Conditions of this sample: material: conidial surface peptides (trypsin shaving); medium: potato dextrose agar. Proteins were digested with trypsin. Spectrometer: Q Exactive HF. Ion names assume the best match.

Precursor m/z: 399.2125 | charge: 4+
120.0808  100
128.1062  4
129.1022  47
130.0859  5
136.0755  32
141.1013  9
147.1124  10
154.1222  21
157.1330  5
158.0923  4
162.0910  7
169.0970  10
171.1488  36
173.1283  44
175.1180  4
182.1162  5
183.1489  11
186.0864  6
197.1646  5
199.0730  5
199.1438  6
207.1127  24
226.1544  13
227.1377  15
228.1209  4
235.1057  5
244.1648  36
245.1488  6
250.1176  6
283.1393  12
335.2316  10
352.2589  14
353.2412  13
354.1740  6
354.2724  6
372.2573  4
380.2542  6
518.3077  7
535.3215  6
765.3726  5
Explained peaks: 120.0808 F immonium | 129.1022 y1-H2O | 244.1648 y2 | 136.0755 Y immonium | 207.1127 a2 | 227.1377 y2-NH3 | 226.1544 y2-H2O | 283.1393 int(PAN) | 169.0970 int(PA) | 147.1124 y1 | 141.1013 int(PA-CO) | 354.1740 int(PANA) | 186.0864 int(AN) | 535.3215 y4 | 765.3726 y6 | 235.1057 b2 | 130.0859 y1-NH3 | 372.2573 y3 | 158.0923 int(AN-CO)
Assignment: FSLPANAKDDYKPK, strong, 90%
Modified residues: none; Theoretical neutral mass: 1592.8199 Da; Share of listed intensity explained: 61%; Cleavages seen: 6 of 13; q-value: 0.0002; Precursor neutral mass: 1592.821 Da; Cleavage: one end was not made by the enzyme; Order not fixed by the main ion series: F1-S2, L3-K8